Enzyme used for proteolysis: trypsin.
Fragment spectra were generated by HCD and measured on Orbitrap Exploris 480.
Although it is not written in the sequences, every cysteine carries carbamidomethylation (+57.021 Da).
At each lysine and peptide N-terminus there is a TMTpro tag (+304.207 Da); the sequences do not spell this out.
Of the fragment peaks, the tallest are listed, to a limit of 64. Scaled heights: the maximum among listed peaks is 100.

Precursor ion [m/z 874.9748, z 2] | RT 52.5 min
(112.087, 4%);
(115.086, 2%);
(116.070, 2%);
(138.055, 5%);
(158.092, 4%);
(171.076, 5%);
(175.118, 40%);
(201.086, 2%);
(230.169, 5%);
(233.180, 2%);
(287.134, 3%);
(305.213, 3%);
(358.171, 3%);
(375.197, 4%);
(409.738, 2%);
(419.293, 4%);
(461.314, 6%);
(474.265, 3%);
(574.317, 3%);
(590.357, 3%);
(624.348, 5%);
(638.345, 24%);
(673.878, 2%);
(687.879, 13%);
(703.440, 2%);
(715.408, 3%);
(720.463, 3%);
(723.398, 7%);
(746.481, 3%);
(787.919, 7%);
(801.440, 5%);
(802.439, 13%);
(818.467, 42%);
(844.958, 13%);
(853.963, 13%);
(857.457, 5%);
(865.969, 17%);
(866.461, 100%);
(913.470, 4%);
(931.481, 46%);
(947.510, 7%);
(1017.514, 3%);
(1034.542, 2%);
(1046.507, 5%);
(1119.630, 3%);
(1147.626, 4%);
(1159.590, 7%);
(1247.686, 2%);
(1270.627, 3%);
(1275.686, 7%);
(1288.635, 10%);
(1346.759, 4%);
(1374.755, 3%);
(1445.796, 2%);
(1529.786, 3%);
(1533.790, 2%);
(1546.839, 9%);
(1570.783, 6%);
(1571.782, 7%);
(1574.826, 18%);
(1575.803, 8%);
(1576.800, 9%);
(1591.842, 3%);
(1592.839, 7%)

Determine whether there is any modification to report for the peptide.
No, none.

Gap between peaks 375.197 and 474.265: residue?
Difference 99.068, in line with valine (V) (residue mass 99.068).

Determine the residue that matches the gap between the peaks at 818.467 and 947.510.
The spacing of 129.043 matches glutamate (E), whose residue mass is 129.043.

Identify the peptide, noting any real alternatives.
1) RELDESLQVAER (0.99)

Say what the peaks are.
112.087 imm R-NH3; 158.092 y(1)-NH3; 175.118 y(1); 201.086 int(AE); 287.134 y(2)-NH3; 305.213 tag ion; 358.171 y(3)-NH3; 375.197 y(3); 461.314 b(1); 474.265 y(4); 574.317 b(7)^2+; 590.357 b(2); 638.345 b(8)^2+; 687.879 b(9)^2+; 703.440 b(3); 715.408 y(6); 723.398 b(10)^2+; 787.919 b(11)^2+; 801.440 b(4)-NH3; 802.439 y(7); 818.467 b(4); 865.969 parent-H2O^2+; 866.461 parent-NH3^2+; 913.470 y(8)-H2O; 931.481 y(8); 947.510 b(5); 1017.514 b(6)-NH3; 1034.542 b(6); 1046.507 y(9); 1119.630 a(7); 1147.626 b(7); 1159.590 y(10); 1247.686 a(8); 1270.627 y(11)-H2O; 1275.686 b(8); 1288.635 y(11); 1346.759 a(9); 1374.755 b(9); 1445.796 b(10); 1546.839 a(11); 1574.826 b(11)

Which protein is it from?
Clusterin (CLU, P10909), residues 325 to 336.

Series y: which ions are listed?
y1, y3, y4, y6, y7, y8, y9, y10 and y11.